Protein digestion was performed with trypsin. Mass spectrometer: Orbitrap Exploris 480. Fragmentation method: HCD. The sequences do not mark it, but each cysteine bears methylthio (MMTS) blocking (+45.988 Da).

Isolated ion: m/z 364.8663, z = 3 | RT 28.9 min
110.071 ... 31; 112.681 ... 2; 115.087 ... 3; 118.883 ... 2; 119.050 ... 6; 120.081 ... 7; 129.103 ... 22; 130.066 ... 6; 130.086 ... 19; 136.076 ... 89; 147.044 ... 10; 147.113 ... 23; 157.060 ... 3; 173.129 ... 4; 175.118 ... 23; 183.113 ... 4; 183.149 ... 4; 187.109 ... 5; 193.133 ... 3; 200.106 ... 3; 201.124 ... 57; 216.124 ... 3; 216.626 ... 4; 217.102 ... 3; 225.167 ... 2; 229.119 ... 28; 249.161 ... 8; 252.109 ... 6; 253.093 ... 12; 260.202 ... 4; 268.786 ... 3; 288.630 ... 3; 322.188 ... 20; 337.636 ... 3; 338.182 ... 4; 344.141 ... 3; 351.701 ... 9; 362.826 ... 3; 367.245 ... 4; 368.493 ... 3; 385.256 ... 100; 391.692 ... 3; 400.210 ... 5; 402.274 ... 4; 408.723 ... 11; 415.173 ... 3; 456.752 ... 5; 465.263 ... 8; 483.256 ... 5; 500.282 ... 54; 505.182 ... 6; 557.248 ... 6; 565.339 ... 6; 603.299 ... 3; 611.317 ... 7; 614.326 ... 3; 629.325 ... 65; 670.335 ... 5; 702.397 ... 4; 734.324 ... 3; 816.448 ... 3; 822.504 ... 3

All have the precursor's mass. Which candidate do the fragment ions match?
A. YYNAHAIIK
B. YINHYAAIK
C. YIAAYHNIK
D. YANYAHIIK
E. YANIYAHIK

Option B: YINHYAAIK.

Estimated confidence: very strong
Peak labels: imm. H at 110.071, y1-H2O at 129.103, y1-NH3 at 130.086, imm. Y at 136.076, y1 at 147.113, a2 at 249.161, y2 at 260.202, y6²⁺ at 351.701, y7-NH3²⁺ at 400.210, y4 at 402.274, y7²⁺ at 408.723, internal-NHY at 415.173, y8-NH3²⁺ at 456.752, y8²⁺ at 465.263, y5 at 565.339, y6 at 702.397, y7 at 816.448